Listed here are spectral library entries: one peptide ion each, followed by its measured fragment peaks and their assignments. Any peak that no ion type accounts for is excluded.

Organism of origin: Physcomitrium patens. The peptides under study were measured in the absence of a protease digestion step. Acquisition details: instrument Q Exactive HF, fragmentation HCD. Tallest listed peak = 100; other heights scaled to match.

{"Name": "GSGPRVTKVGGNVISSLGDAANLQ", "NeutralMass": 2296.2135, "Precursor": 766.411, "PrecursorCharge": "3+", "peak_list": [[200.14, 7, "int(NL-CO)"], [228.13, 7, "int(NL)"], [260.16, 46, "y2"], [299.17, 6, "int(ANL)"], [357.18, 9, "y3-NH3"], [374.20, 9, "y3"], [428.21, 5, "y4-NH3"], [605.34, 13, "b13(2+)"], [655.35, 6, "b7"], [661.88, 22, "b14(2+)"], [705.40, 11, "b15(2+)"], [739.91, 12, "b16-H2O(2+)"], [748.91, 19, "b16(2+)"], [760.74, 14, "prec-NH3(3+)"], [783.44, 6, "b8"], [796.45, 8, "b17-H2O(2+)"], [805.45, 17, "b17(2+)"], [833.97, 10, "b18(2+)"], [882.51, 7, "b9"], [891.48, 76, "b19(2+)"], [913.00, 5, "y19-H2O(2+)"], [917.99, 7, "b20-H2O(2+)"], [927.00, 37, "b20(2+)"], [953.51, 6, "b21-H2O(2+)"], [962.52, 38, "b21(2+)"], [1010.53, 5, "b22-H2O(2+)"], [1011.03, 11, "b22-NH3(2+)"], [1019.54, 100, "b22(2+)"], [1067.57, 6, "b23-NH3(2+)"], [1076.08, 28, "b23(2+)"], [1076.58, 42, "b23(2+) M+1"], [1322.75, 6, "b14"], [1323.76, 6, "b14 M+1"]]}
Probability: 99%

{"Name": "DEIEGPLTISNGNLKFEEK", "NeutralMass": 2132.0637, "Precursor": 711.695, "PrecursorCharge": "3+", "peak_list": [[183.15, 6, "int(PL-CO)"], [197.13, 6, "int(LT-H2O)"], [211.14, 8, "int(PL)"], [215.14, 22, "int(LT)"], [217.08, 43, "a2"], [243.13, 19, "int(EI)"], [245.08, 100, "b2"], [276.16, 9, "y2"], [330.17, 7, "a3"], [358.16, 18, "b3"], [552.27, 7, "y4"], [583.30, 6, "y10(2+)"], [639.84, 7, "y11(2+)"], [690.36, 24, "y12(2+)"], [705.70, 7, "prec-H2O(3+)"], [795.43, 49, "y14(2+)"], [814.94, 7, "y15-H2O(2+)"], [823.94, 82, "y15(2+)"], [879.46, 38, "y16-H2O(2+)"], [888.46, 60, "y16(2+)"], [945.00, 27, "y17(2+)"], [964.51, 9, "y8"], [1078.55, 14, "y9"], [1165.58, 57, "y10"], [1261.65, 7, "y11-NH3"], [1278.67, 21, "y11"], [1379.71, 16, "y12"]]}
Probability: 99%

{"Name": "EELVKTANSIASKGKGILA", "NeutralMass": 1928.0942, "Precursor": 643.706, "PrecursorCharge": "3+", "peak_list": [[185.13, 10, "y2-H2O"], [203.14, 32, "y2"], [231.10, 19, "a2"], [241.08, 14, "b2-H2O"], [259.09, 45, "b2"], [354.17, 17, "b3-H2O"], [372.18, 35, "b3"], [387.25, 6, "y8(2+)"], [422.77, 26, "y9(2+)"], [453.23, 15, "b4-H2O"], [471.24, 9, "b4"], [477.75, 20, "b9-H2O(2+)"], [486.75, 10, "b9(2+)"], [557.68, 20, "y17(3+)"], [558.36, 25, "y6"], [600.69, 6, "y18(3+)"], [637.70, 100, "prec-H2O(3+)"], [665.89, 25, "y14(2+)"], [686.46, 9, "y7"], [729.94, 67, "y15(2+)"], [755.48, 69, "y8-H2O"], [773.49, 42, "y8"], [779.47, 30, "y16(2+)"], [836.01, 21, "y17(2+)"], [844.53, 75, "y9"], [854.98, 18, "b17-H2O(2+)"], [863.99, 29, "b17(2+)"], [867.46, 8, "b8-H2O"], [954.49, 32, "b9-H2O"], [972.50, 33, "b9"], [1085.59, 7, "b10"]]}
Probability: 99%

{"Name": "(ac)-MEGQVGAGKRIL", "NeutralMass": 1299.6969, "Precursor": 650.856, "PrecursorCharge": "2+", "peak_list": [[146.06, 14, "a1"], [174.06, 23, "b1"], [297.12, 13, "int(EGQ-H2O)"], [303.10, 27, "b2"], [315.13, 54, "int(EGQ)"], [360.12, 19, "b3"], [414.20, 25, "int(EGQV)"], [488.18, 17, "b4"], [499.81, 25, "y10(2+)"], [564.33, 34, "y11(2+)"], [586.41, 22, "y5"], [587.25, 13, "b5"], [641.85, 16, "prec-H2O(2+)"], [657.44, 15, "y6"], [714.46, 100, "y7"], [813.53, 40, "y8"], [998.61, 19, "y10"], [1127.66, 11, "y11"]]}
Probability: 99%

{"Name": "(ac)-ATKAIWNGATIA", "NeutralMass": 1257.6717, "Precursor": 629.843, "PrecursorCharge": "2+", "peak_list": [[203.14, 33, "y2"], [212.10, 14, "int(GAT-H2O)"], [230.11, 7, "int(GAT)"], [325.19, 14, "b3-H2O"], [343.20, 9, "b3"], [396.22, 11, "b4-H2O"], [414.24, 34, "b4"], [442.74, 24, "b8(2+)"], [519.77, 12, "b10-H2O(2+)"], [527.32, 50, "b5"], [528.78, 19, "b10(2+)"], [713.40, 22, "b6"], [810.42, 14, "b7-NH3"], [827.44, 9, "b7"], [884.47, 15, "b8"], [938.48, 17, "b9-NH3"], [955.50, 8, "b9"], [1028.55, 8, "a10"], [1038.54, 100, "b10-H2O"], [1056.55, 20, "b10"]]}
Probability: 99%

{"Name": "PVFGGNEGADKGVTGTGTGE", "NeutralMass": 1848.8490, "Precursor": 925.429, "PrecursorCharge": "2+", "peak_list": [[169.13, 84, "a2"], [187.07, 38, "y2-H2O"], [197.13, 100, "b2"], [205.08, 22, "y2"], [288.12, 30, "y3-H2O"], [306.13, 49, "y3"], [344.20, 27, "b3"], [464.20, 20, "y5"], [503.21, 19, "y6-H2O"], [521.22, 41, "y6"], [622.27, 59, "y7"], [701.32, 26, "b7"], [814.39, 29, "b18-H2O(2+)"], [818.37, 19, "y18-H2O(2+)"], [827.37, 27, "y18(2+)"], [906.45, 28, "y10"], [916.43, 62, "prec-H2O(2+)"], [944.41, 29, "b10"], [1021.47, 19, "y11"], [1149.54, 50, "y13"], [1228.59, 65, "b13"], [1329.64, 35, "b14"], [1506.66, 58, "y17"], [1653.73, 56, "y18"]]}
Probability: 99%